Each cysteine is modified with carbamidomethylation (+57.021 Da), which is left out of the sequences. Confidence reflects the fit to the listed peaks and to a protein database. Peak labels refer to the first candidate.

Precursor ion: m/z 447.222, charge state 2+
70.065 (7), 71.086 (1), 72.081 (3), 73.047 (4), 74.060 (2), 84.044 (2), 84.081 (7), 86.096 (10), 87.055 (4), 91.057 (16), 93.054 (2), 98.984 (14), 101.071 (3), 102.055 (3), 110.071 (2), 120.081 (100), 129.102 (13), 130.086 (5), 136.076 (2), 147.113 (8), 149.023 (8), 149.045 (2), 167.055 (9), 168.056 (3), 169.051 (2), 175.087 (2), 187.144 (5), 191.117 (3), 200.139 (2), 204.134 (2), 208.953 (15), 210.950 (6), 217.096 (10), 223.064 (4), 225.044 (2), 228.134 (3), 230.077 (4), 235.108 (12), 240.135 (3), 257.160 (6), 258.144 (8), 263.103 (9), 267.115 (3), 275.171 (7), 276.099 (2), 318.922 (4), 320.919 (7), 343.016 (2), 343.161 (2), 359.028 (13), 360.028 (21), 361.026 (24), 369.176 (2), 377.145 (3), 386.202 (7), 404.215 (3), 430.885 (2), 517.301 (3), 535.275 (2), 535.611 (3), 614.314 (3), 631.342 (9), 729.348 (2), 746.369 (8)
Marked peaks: 147.113: y1; 275.171: y2; 404.215: y3; 517.301: y4; 631.342: y5; 746.369: y6; 263.103: b2; 377.145: b3; 129.102: y1-H2O; 130.086: y1-NH3; 257.160: y2-H2O; 258.144: y2-NH3; 386.202: y3-H2O; 614.314: y5-NH3; 729.348: y6-NH3; 235.108: a2; 200.139: int. NL-CO; 228.134: int. NL; 230.077: int. DN; 343.161: int. DNL; 84.044: imm. E-H2O; 84.081: imm. K-NH3; 86.096: imm. L/I; 87.055: imm. N; 101.071: imm. Q; 102.055: imm. E; 120.081: imm. F
Best candidate: FDNLEQK
Probability: 0.99
Intensity explained: 53%
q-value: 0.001
Organism: Helicobacter pylori
Observed mass: 892.429 Da
Residues whose order the peaks leave open: none

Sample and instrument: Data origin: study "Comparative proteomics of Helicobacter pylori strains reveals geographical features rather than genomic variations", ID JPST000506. Protein cleavage by trypsin.